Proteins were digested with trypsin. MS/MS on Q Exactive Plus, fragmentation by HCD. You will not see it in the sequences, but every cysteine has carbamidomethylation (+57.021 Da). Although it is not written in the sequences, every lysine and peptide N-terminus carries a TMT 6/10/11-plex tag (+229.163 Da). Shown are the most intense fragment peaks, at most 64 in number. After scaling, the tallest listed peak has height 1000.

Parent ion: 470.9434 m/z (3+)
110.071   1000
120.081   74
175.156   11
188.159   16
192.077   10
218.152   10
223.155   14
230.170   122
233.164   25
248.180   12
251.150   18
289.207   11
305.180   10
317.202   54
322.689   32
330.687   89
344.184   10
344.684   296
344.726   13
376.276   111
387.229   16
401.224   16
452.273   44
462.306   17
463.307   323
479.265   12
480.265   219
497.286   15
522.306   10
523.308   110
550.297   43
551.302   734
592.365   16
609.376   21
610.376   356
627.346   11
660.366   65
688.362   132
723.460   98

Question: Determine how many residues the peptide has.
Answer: Length: 8 residues.

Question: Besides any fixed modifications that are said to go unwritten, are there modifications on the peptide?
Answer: Nope.

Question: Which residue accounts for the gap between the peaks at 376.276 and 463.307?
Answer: With a residue mass of 87.032, serine (S) matches the gap of 87.031.

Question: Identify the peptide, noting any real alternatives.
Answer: SYAHLFSK
Confidence: very strong, 99%

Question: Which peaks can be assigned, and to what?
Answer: y1 at 376.276, y2 at 463.307, y3 at 610.376, y4 at 723.460, b1 at 317.202, b2 at 480.265, b3 at 551.302, b4 at 688.362, b4(2+) at 344.684, b5(2+) at 401.224, y2-H2O(2+) at 223.155, y3-H2O at 592.365, a1 at 289.207, a2 at 452.273, a3 at 523.308, a4 at 660.366, HL internal at 251.150, imm(H) at 110.071, imm(F) at 120.081, tag ion at 230.170